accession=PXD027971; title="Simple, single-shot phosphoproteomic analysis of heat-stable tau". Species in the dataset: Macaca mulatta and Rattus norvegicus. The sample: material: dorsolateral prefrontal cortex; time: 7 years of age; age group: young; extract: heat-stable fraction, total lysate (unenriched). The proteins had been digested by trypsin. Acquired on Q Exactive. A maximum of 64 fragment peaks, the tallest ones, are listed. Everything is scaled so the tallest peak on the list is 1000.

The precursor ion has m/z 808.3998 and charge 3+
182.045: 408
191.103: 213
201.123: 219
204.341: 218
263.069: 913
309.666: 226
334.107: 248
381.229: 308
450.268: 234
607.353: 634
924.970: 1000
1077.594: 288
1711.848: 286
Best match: DM[Oxidation]AQLPETEMALGKDVAPYTVK (60%); something else (40%)
Identified fragments: 201.123: internal-TV, 263.069: b2, 334.107: b3, 607.353: y5, 924.970: y17++, 1077.594: y10